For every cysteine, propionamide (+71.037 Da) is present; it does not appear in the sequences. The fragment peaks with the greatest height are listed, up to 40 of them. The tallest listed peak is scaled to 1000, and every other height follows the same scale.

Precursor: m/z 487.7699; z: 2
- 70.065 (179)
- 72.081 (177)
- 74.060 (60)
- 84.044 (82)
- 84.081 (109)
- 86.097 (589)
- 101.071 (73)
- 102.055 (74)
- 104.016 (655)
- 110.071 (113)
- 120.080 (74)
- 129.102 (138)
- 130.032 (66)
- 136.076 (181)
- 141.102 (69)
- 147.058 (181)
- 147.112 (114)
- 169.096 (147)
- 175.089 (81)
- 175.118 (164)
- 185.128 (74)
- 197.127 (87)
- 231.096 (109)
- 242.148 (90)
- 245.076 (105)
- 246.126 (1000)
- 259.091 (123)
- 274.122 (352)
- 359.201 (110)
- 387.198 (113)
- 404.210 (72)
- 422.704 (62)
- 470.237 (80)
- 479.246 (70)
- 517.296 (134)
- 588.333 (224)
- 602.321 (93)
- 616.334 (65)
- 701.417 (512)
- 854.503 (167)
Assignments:
mz,ion
147.112,y1 +K
404.210,y3 +QE
517.296,y4 +L
588.333,y5 +A
701.417,y6 +I
274.122,b2 +CV
129.102,y1-18
147.058,a1
246.126,a2
185.128,int IA
242.148,int LQ
72.081,imm(V)
84.044,imm(E-18)
84.081,imm(K-17)
86.097,imm(L/I)
101.071,imm(Q)
102.055,imm(E)
Proposed peptide: CVIALQEK
Probability correct: 0.99
Modified residues: only the fixed ones
Formula: C42H75N11O13S
Calculated monoisotopic mass: 973.5267 Da
Error: -1.4 ppm
Bond coverage: 5 of 7
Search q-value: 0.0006
Residues the ladder does not order: C1-V2, Q6-E7

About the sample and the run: Source organism: Bos taurus. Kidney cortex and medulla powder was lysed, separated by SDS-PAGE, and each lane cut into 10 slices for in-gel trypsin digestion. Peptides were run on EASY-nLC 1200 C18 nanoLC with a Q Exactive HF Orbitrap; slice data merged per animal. Experimental condition: strain: German Holstein; material: kidney cortex and medulla; medium: total mixed ration, 15% crude protein. The sample was digested using trypsin. What were the spectra measured on? Q Exactive HF.